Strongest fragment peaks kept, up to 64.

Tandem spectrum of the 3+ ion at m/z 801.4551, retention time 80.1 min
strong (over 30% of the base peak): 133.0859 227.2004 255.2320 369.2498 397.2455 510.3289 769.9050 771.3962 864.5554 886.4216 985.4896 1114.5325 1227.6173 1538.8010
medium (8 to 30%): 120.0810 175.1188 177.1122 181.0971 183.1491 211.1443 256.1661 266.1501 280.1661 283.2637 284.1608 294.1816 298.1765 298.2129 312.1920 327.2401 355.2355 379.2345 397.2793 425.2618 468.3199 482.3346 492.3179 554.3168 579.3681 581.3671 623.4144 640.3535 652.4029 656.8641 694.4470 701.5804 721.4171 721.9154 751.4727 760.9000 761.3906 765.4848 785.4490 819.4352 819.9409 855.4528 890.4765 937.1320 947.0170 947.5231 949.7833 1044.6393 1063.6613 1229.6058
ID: LPSVLLAAVPTLLEVDMSQHLR
Confidence: 0.99
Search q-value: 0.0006 | Protein: URB2 ribosome biogenesis 2 homolog (S. cerevisiae) (Urb2, E9Q7L1) | Position in protein: 1110-1131 | Taxon: Mus musculus | Observed mass: 2401.343 Da | Order taken from the database: L1-P2, P10-L12, S18-Q19, H20-L21
Labelled peaks: y1 (175.1188), a2 (183.1491), b2 (211.1443), internal LAA (256.1661), internal PSV-H2O (266.1501), b3-H2O (280.1661), internal PSV (284.1608), internal PTL-H2O (294.1816), b3 (298.1765), internal LLA (298.2129), internal PTL (312.1920), internal LAAV (355.2355), a4 (369.2498), b4-H2O (379.2345), b4 (397.2455), internal VLLA (397.2793), y3 (425.2618), a5 (482.3346), b5-H2O (492.3179), b5 (510.3289), internal PTLLE (554.3168), internal PSVLLA (581.3671), b6 (623.4144), y5 (640.3535), b7 (694.4470), y13-H2O++ (760.9000), y13-NH3++ (761.3906), b8 (765.4848), y13++ (769.9050), y6 (771.3962), y14++ (819.4352), y14++ iso1 (819.9409), b9 (864.5554), y7 (886.4216), y16++ (890.4765), y17++ (947.0170), y17++ iso1 (947.5231), y8 (985.4896), b11-H2O (1044.6393), y9 (1114.5325), y10 (1227.6173), y13 (1538.8010)

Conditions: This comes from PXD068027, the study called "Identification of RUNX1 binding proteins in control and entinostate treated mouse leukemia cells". The sample originates from Mus musculus. The enzyme used for digestion was trypsin. Measured on Orbitrap Fusion Lumos (HCD).